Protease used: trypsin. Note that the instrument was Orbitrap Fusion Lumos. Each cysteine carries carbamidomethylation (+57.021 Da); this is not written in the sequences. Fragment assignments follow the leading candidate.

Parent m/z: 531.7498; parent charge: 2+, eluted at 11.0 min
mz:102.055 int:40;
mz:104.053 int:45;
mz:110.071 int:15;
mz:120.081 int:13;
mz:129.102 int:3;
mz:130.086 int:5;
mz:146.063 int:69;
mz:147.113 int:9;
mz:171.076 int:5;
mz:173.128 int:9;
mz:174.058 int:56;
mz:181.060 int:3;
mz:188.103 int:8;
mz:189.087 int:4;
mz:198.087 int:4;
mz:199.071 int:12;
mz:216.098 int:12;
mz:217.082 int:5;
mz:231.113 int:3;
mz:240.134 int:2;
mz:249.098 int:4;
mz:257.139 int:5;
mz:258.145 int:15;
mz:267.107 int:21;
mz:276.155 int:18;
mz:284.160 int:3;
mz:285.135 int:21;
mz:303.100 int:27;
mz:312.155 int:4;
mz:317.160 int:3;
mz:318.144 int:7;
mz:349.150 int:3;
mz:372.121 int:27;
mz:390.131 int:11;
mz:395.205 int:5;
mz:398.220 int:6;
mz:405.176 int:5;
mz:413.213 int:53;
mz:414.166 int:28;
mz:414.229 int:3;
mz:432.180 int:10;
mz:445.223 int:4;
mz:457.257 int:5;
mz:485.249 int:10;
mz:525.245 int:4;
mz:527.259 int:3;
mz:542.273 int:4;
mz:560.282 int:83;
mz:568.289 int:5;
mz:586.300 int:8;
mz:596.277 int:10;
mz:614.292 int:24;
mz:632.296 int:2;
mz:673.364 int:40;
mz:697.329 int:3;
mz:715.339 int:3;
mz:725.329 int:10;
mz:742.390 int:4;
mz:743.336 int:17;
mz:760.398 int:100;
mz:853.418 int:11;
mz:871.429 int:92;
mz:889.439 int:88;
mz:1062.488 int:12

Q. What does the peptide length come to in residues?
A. Length: 8 residues.

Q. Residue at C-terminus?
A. K, lysine.

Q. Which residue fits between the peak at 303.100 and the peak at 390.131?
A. It works out to 87.031, which fits serine (S) (residue mass 87.032).

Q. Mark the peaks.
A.
102.055: imm(E)
104.053: imm(M)
110.071: imm(H)
120.081: imm(F)
129.102: y1-H2O+
130.086: y1-NH3+
146.063: a1+
147.113: y1+
174.058: b1+
189.087: int ES-CO
199.071: int ES-H2O
217.082: int ES
249.098: int HE-H2O
257.139: int FH-CO
258.145: y2-H2O+
267.107: int HE
276.155: y2+
285.135: int FH
303.100: b2+
372.121: b3-H2O+
390.131: b3+
395.205: y3-H2O+
398.220: int IFH
413.213: y3+
445.223: y7++
485.249: int SIFH
527.259: int IFHE
542.273: y4-H2O+
560.282: y4+
673.364: y5+
742.390: y6-H2O+
760.398: y6+
871.429: y7-H2O+
889.439: y7+
1062.488: parent+

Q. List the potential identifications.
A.
1. (ac)-MESIFHEK: confident, 99%